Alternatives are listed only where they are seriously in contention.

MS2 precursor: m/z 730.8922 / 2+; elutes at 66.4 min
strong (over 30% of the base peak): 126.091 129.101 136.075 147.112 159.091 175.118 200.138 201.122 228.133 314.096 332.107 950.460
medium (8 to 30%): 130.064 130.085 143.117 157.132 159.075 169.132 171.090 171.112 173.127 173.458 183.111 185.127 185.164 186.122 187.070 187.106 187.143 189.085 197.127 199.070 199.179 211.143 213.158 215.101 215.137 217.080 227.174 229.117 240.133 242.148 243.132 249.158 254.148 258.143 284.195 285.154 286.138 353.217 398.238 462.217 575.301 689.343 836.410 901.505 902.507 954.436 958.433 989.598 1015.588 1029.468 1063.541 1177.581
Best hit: LGLNLNFNLGEEK
Chance of being right: 0.99
PTMs: none
Theoretical neutral mass: 1459.7671 Da
Mass error: +1.9 ppm
Explained intensity: 22%
Backbone bonds with an ion: 9 of 12
Stretches of unproven order: L1-G2, G10-E12
Ion assignments:
ion	m/z
y1-H2O	129.101
y1-NH3	130.085
a2	143.117
y1	147.112
b2	171.112
y2-H2O	258.143
b3	284.195
b4	398.238
y4	462.217
y5	575.301
y6	689.343
y7	836.410
y8	950.460
y9	1063.541
y10	1177.581

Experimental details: Sample conditions: organism: mouse gut microbiome with Escherichia coli spike-in; material: feces peptides spiked with E. coli peptides; treatment: 13C-labeled E. coli peptide spike-in; dose: 50 atom% 13C. Proteins were proteolysed with trypsin. Fragmentation: HCD; instrument: Orbitrap Fusion.